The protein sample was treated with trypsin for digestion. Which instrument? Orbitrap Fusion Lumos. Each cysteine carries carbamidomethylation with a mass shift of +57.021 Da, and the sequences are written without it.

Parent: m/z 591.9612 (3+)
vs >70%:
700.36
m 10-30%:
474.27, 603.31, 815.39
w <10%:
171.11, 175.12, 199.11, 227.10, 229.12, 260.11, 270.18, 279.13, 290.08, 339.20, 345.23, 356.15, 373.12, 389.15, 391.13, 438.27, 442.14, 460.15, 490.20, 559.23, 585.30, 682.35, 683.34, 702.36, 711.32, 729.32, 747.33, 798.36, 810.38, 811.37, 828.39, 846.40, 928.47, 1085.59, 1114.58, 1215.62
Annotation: 171.11: b2, 175.12: y1, 199.11: PE-CO internal, 227.10: PE internal, 229.12: LD internal, 260.11: VC internal, 270.18: b3, 290.08: CE internal, 345.23: y3, 373.12: CET-H2O internal, 389.15: VCE internal, 391.13: CET internal, 474.27: y4, 490.20: VCET internal, 585.30: y5-H2O, 603.31: y5, 682.35: y6-H2O, 683.34: y6-NH3, 700.36: y6, 729.32: b7-H2O, 747.33: b7, 798.36: y7-NH3, 815.39: y7, 828.39: b8-H2O, 846.40: b8, 928.47: y8, 1114.58: y10, 1215.62: y11
Ranking:
#1 GLVCETSVLDPEEGIR - firm, 99%
Calculated monoisotopic mass: 1772.8615 Da | Intensity explained: 92% | Cleavages seen: 12 of 15 | From protein: Citrate synthase (g.23397, A0A1B6FW63) | Location: 79-94 | Residues whose order the peaks leave open: G1-L2, C4-E5, G14-I15